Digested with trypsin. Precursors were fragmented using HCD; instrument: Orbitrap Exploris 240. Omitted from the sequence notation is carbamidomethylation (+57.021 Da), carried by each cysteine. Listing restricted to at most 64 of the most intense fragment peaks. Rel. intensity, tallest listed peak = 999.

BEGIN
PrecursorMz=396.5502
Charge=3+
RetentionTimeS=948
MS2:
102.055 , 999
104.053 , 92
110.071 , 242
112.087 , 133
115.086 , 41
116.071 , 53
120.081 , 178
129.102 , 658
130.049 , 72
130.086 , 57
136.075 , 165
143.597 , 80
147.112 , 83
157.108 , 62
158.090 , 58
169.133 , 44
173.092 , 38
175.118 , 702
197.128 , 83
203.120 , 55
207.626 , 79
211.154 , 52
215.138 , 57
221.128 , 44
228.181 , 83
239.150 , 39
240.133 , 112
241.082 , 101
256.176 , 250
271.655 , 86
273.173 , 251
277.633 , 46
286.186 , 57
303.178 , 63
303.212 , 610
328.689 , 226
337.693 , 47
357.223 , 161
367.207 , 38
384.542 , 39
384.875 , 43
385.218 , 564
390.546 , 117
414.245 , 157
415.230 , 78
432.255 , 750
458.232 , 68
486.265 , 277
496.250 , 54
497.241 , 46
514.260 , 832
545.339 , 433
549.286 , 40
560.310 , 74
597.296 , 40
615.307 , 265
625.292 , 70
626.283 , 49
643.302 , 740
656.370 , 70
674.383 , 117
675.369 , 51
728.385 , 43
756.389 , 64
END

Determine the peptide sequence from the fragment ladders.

The precursor appears at m/z 396.5502 with charge 3+; its neutral mass is 1186.629 Da.

For the y series, read from the C-terminus and start from water plus a proton (19.018):
y1 175.118: +156.100 = R
y2 303.212: +128.094 = K
y3 432.255: +129.043 = E
y4 545.339: +113.084 = L/I
y5 674.383: +129.044 = E
MH+ exceeds the last y ion by 513.25, corresponding to a stretch that the mass alone does not identify

b series (read from the N-terminus; start 1.007, a proton):
b2 256.176: +255.169 = possibly R + V
b3 385.218: +129.042 = E
b4 514.260: +129.042 = E
b5 643.302: +129.042 = E
b6 756.389: +113.087 = L/I
MH+ - H2O - last b ion: 413.24 = a stretch that the mass alone does not identify

Reading, N- to C-terminus: [255.169]EEELEKR (unresolved stretches are given as masses). Mass does not tell L from I, so L stands for either.

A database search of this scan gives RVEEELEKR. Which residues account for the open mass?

RV accounts for the 255.169 gap (calc. 255.170).
The whole peptide comes to 1186.631 Da, against 1186.629 measured.

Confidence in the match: 99%
Marked peaks:
102.055,E immonium
514.260,b4
432.255,y3
643.302,b5
175.118,y1
303.212,y2
385.218,b3
545.339,y4
486.265,a4
615.307,a5
273.173,y4^2+
256.176,b2
328.689,y5-H2O^2+
120.081,b2-NH3^2+
357.223,a3
414.245,y3-H2O
112.087,R-NH3 immonium
674.383,y5
390.546,precursor-H2O^3+
228.181,a2
143.597,y2-NH3^2+
207.626,y3-H2O^2+
415.230,y3-NH3
656.370,y5-H2O
625.292,b5-H2O
756.389,b6
157.108,y1-H2O
158.090,y1-NH3
286.186,y2-NH3
496.250,b4-H2O
337.693,y5^2+
239.150,b2-NH3
367.207,b3-H2O